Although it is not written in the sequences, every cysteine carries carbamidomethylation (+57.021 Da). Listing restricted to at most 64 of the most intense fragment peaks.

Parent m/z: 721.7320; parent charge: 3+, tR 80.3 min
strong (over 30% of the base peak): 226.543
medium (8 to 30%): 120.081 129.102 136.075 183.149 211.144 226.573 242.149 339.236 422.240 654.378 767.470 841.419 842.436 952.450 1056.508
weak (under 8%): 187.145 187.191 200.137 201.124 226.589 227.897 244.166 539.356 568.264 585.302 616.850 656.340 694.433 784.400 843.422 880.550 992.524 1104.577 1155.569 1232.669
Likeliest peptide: DIKSPIIIQVSQGGAAYFAGK
Chance of being right: 0.99
Molecular formula: C99H159N25O29; Error: +0.3 ppm; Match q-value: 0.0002; Precursor neutral mass: 2162.174 Da; Order not fixed by the main ion series: D1-I6, S11-Q12, G14-A15, F18-K21
Fragment assignments:
- y1-18, 129.10
- y11, 1056.51
- b7, 767.47
- y9, 841.42
- imm Y, 136.08
- y4, 422.24
- b6, 654.38
- imm F, 120.08
- y10-17, 952.45
- b8, 880.55
- a2, 201.12
- y5, 585.30
- y8, 784.40
- y12, 1155.57
- y6, 656.34

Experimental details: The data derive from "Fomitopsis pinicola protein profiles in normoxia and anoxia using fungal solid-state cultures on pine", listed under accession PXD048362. Sample origin: Fomitopsis pinicola. Digestion: trypsin. Measurements were performed with Orbitrap Exploris 480 as the instrument.